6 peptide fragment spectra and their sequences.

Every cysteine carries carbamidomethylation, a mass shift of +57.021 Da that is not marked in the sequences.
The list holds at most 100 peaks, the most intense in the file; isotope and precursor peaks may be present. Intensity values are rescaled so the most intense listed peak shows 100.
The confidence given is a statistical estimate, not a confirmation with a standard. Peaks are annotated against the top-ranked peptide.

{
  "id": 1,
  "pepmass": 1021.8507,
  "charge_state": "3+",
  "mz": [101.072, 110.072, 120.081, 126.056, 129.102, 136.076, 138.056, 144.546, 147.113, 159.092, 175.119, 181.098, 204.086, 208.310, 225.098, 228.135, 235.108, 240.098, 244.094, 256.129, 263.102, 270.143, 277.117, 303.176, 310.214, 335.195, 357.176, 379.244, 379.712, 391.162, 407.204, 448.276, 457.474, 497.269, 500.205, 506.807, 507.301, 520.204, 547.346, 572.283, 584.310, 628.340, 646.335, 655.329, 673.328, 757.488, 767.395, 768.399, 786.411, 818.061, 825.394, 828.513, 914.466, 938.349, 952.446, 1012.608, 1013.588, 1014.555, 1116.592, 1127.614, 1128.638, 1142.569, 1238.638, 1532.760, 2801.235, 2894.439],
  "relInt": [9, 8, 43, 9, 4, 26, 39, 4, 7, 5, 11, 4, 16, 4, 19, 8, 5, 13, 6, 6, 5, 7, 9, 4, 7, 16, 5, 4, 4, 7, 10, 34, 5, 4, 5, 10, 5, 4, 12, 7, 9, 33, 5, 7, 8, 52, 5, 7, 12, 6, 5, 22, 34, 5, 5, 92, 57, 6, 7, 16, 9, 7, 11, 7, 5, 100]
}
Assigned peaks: 147.113 (y1 +K); 335.195 (y3 +TS); 448.276 (y4 +L); 547.346 (y5 +V); 757.488 (y7 +PI); 379.244 (y7^2); 828.513 (y8 +A); 1012.608 (y10 +PS); 506.807 (y10^2); 1127.614 (y11 +D); 628.340 (y12^2 +Q); 225.098 (b2 +SH); 572.283 (b5 +SLF); 673.328 (b6 +T); 786.411 (b7 +L); 914.466 (b8 +Q); 1142.569 (b10 +VE); 1532.760 (b13 +QFD); 129.102 (y1-H2O); 159.092 (y3-H2O^2); 1238.638 (y12-NH3); 407.204 (b4-H2O); 655.329 (b6-H2O); 768.399 (b7-H2O); 228.135 (internal QV); 235.108 (internal FD-CO); 244.094 (internal QD); 256.129 (internal PSA); 263.102 (internal FD); 277.117 (internal FE); 310.214 (internal PIV); 357.176 (internal QVE); 391.162 (internal QFD); 520.204 (internal EQFD); 101.072 (immonium Q); 110.072 (immonium H); 120.081 (immonium F)
What it could be:
* SHSLFTLQVEQFDFEQDPSAPIVLTSK, probability 0.99
Calculated monoisotopic mass: 3062.5237 Da | Source protein: Kinesin, putative (Tb11.01.5490, Q382E5)

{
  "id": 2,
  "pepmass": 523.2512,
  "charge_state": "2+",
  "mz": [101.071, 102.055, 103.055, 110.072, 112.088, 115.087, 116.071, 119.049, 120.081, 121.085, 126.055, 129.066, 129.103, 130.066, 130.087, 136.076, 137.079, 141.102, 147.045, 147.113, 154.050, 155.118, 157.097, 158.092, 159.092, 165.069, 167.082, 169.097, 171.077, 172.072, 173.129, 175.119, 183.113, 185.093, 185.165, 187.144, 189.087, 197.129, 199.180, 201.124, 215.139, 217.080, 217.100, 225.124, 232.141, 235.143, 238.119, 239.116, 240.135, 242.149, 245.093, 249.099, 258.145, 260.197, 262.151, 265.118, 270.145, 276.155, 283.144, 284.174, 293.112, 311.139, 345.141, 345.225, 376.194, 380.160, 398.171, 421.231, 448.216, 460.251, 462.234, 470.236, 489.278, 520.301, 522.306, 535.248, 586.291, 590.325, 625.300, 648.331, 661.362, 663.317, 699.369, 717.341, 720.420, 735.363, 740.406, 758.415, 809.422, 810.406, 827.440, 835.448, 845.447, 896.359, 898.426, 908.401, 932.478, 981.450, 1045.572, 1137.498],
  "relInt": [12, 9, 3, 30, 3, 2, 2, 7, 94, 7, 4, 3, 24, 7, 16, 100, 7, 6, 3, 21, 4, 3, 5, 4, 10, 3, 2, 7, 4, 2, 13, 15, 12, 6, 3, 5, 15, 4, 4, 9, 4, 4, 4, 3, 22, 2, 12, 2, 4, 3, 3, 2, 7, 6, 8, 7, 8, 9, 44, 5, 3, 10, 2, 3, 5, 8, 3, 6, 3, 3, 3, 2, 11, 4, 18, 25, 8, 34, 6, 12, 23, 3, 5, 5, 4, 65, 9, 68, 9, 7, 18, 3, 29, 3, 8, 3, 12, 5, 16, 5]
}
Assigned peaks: 175.119 (y1 +R); 232.141 (y2 +G); 448.216 (y4 +TD); 535.248 (y5 +S); 648.331 (y6 +I); 735.363 (y7 +S); 898.426 (y8 +Y); 311.139 (b2 +FY); 398.171 (b3 +S); 158.092 (y1-NH3); 380.160 (b3-H2O); 283.144 (a2); 112.088 (immonium R-NH3); 120.081 (immonium F); 136.076 (immonium Y); 121.085 (immonium F+i); 137.079 (immonium Y+i)
What it could be:
* FYSISTDGR, probability 0.99
Calculated monoisotopic mass: 1044.4876 Da | Source protein: Dynein intermediate chain, putative (Tb11.02.2640, Q385R8)

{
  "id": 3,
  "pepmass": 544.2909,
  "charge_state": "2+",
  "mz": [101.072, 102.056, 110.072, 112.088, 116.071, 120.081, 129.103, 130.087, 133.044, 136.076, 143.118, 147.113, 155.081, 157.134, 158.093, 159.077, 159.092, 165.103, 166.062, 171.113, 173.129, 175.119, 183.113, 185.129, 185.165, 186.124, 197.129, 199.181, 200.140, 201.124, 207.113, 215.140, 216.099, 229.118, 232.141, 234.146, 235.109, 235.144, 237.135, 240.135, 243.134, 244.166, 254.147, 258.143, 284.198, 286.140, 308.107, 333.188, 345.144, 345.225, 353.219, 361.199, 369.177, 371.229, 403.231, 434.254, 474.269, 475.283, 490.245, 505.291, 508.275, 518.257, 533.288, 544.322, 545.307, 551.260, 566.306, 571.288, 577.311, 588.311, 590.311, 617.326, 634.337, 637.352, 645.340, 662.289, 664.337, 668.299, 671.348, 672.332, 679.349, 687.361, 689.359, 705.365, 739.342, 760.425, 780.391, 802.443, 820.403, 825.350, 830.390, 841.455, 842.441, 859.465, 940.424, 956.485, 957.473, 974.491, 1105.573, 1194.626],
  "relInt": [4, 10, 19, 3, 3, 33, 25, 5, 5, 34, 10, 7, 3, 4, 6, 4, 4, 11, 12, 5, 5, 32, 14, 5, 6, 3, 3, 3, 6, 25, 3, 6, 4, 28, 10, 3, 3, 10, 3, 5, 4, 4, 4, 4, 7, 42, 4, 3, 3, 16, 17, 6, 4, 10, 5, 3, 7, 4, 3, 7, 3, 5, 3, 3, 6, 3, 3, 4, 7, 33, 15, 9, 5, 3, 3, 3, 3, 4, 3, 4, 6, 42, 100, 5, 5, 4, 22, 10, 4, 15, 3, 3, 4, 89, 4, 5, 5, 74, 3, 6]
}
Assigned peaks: 175.119 (y1 +R); 232.141 (y2 +G); 345.225 (y3 +L); 474.269 (y4 +E); 588.311 (y5 +N); 689.359 (y6 +T); 802.443 (y7 +L); 859.465 (y8 +G); 974.491 (y9 +D); 229.118 (b2 +ID); 286.140 (b3 +G); 158.093 (y1-NH3); 571.288 (y5-NH3); 671.348 (y6-H2O); 672.332 (y6-NH3); 841.455 (y8-H2O); 842.441 (y8-NH3); 956.485 (y9-H2O); 957.473 (y9-NH3); 201.124 (a2); 258.143 (a3); 143.118 (internal GL-CO); 171.113 (internal GL); 197.129 (internal LT-H2O); 215.140 (internal LT); 216.099 (internal TN); 243.134 (internal EL); 345.144 (internal TNE); 102.056 (immonium E); 112.088 (immonium R-NH3)
What it could be:
* IDGLTNELGR, probability 0.99
Calculated monoisotopic mass: 1086.5669 Da | Source protein: Protein FAM184A/B N-terminal domain-containing protein (Tb09.211.1230, Q38E32)

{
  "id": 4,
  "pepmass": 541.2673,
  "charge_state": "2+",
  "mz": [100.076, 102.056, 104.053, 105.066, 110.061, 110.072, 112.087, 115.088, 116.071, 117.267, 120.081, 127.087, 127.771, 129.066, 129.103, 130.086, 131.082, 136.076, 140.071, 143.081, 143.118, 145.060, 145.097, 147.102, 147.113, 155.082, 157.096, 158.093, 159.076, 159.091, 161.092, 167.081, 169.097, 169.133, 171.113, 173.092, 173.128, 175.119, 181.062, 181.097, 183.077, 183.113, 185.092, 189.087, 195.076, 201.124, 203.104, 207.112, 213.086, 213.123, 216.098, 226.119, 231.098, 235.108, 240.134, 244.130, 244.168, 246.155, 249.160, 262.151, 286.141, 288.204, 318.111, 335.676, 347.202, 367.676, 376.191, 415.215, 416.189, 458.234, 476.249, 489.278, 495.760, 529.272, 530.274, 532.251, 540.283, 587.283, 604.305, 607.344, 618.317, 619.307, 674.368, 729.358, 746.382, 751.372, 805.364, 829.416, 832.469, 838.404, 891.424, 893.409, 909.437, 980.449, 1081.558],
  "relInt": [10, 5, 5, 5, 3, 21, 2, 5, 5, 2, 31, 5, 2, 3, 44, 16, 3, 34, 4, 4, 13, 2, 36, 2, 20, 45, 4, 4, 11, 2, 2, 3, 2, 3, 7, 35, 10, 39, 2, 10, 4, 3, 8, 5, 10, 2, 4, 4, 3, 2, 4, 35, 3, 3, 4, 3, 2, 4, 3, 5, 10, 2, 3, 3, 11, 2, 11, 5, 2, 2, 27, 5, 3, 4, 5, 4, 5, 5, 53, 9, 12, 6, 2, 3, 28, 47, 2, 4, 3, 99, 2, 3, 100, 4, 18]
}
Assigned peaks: 175.119 (y1 +R); 246.155 (y2 +A); 347.202 (y3 +T); 476.249 (y4 +E); 604.305 (y5 +Q); 751.372 (y6 +F); 376.191 (y6^2); 838.404 (y7 +S); 909.437 (y8 +A); 173.092 (b2 +AT); 244.130 (b3 +A); 158.093 (y1-NH3); 458.234 (y4-H2O); 587.283 (y5-NH3); 367.676 (y6-NH3^2); 891.424 (y8-H2O); 155.082 (b2-H2O); 226.119 (b3-H2O); 145.097 (a2); 131.082 (internal AS-CO); 159.076 (internal AS); 203.104 (internal ET-CO); 207.112 (internal SF-CO); 213.086 (internal ET-H2O); 231.098 (internal ET); 235.108 (internal SF); 102.056 (immonium E); 112.087 (immonium R-NH3); 120.081 (immonium F)
What it could be:
* ATASFQETAR, probability 0.99
Calculated monoisotopic mass: 1080.5200 Da

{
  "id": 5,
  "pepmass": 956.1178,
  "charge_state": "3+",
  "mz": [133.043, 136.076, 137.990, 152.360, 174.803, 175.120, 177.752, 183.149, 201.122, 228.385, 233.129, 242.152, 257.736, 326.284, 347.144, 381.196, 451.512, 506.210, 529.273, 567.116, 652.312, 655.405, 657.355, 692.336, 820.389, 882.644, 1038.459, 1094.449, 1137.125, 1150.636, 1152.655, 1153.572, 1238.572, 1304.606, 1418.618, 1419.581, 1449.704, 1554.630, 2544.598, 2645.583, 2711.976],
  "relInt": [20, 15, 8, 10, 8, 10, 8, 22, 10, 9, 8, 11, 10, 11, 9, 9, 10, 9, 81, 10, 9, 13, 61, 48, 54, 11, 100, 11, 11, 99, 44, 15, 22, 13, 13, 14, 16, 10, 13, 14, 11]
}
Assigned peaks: 175.120 (y1 +R); 529.273 (y5); 692.336 (y6 +Y); 820.389 (y7 +Q); 1038.459 (y9 +SM); 1238.572 (y11 +SL); 652.312 (b12^2); 1418.618 (b13 +D); 133.043 (immonium C(cam)); 136.076 (immonium Y)
What it could be:
* GICTSAEERDALDPISLSMQYPGAER, probability 0.90
Calculated monoisotopic mass: 2865.3273 Da | Source protein: Protein kinase, putative (Tb10.61.1900, Q388C7)

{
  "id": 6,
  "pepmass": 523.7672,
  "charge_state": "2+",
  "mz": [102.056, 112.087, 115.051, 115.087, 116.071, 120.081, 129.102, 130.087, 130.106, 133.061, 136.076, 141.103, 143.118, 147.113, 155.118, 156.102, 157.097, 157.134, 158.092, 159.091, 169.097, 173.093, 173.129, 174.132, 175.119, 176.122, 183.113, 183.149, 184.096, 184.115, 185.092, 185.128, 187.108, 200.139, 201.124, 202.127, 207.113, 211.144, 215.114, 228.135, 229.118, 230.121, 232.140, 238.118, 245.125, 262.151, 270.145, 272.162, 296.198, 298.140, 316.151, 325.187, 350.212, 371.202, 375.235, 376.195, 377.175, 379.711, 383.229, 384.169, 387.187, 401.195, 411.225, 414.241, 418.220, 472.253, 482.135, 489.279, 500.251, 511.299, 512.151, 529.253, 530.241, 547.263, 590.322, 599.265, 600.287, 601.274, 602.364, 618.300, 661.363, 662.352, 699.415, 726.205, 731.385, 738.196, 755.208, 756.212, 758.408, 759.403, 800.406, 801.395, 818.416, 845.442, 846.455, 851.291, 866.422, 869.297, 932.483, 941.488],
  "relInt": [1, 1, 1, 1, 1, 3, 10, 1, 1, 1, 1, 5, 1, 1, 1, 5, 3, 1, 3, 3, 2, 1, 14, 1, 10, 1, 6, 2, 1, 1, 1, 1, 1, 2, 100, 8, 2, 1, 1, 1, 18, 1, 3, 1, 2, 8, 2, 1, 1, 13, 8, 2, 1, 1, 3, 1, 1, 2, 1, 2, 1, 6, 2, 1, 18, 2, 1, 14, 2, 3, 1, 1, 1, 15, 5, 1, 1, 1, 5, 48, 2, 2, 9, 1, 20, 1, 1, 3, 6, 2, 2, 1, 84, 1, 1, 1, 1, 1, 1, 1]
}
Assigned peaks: 175.119 (y1 +R); 232.140 (y2 +G); 418.220 (y3 +W); 547.263 (y4 +E); 618.300 (y5 +A); 731.385 (y6 +L); 818.416 (y7 +S); 229.118 (b2 +DI); 316.151 (b3 +S); 158.092 (y1-NH3); 215.114 (y2-NH3); 401.195 (y3-NH3); 529.253 (y4-H2O); 530.241 (y4-NH3); 600.287 (y5-H2O); 601.274 (y5-NH3); 800.406 (y7-H2O); 801.395 (y7-NH3); 298.140 (b3-H2O); 411.225 (b4-H2O); 201.124 (a2); 157.134 (internal LA-CO); 185.128 (internal LA); 272.162 (internal SLA); 500.251 (internal LAEW); 102.056 (immonium E); 112.087 (immonium R-NH3); 159.091 (immonium W); 176.122 (y1+i); 202.127 (a2+i); 230.121 (b2+i)
What it could be:
* DISLAEWGR, probability 0.99
Calculated monoisotopic mass: 1045.5193 Da | Source protein: Adenosylhomocysteinase (Tb11.01.1350, Q383X0)

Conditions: The origin of the sample is Trypanosoma brucei. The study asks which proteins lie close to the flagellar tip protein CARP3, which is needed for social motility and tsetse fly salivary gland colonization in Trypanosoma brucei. BioID streptavidin enrichment; short SDS-PAGE single band, reduction, alkylation, in-gel trypsin digest; nanoLC C18 108 min gradient on Q Exactive, positive mode, top-12 data-dependent HCD. Enzymatic digestion was performed using trypsin. MS/MS acquired on Q Exactive. The peak lists were processed by MaxQuant, which moves fragments of known charge to their 1+ m/z.